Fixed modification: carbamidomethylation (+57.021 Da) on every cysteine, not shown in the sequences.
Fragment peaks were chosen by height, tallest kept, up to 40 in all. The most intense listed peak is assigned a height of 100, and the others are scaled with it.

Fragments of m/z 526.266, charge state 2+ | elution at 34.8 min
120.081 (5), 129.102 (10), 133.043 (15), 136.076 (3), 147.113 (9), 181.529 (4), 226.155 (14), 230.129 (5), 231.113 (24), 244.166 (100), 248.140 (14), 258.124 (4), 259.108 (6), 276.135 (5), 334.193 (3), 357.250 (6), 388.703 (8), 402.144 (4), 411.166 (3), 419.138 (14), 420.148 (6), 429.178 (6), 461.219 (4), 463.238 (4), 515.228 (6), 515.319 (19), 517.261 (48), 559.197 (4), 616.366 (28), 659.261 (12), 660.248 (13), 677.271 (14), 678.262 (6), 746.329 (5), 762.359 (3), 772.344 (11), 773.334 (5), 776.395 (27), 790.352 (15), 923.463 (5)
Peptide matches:
  QFCTGTIPK, 99%
Molecular formula: C46H74N12O14S; Calculated monoisotopic mass: 1050.5168 Da; Explained intensity: 75%; Observed mass: 1050.517 Da
Peak identities: 147.113 y1, 244.166 y2, 357.250 y3, 515.319 y5, 616.366 y6, 776.395 y7, 388.703 y7(2+), 923.463 y8, 276.135 b2, 129.102 y1-H2O, 226.155 y2-H2O, 258.124 b2-H2O, 259.108 b2-NH3, 419.138 b3-NH3, 677.271 b6-H2O, 678.262 b6-NH3, 790.352 b7-H2O, 248.140 a2, 517.261 precursor-H2O(2+), 120.081 imm(F), 133.043 imm(C(cam))

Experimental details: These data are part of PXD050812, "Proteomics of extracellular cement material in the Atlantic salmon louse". Species sampled: Lepeophtheirus salmonis. The sample: material: cement (egg string material); time: adult female; extract: SDS-PAGE gel band at 100 kDa. The peptides result from digestion with trypsin. Mass spectrometer Orbitrap Eclipse, fragmentation HCD.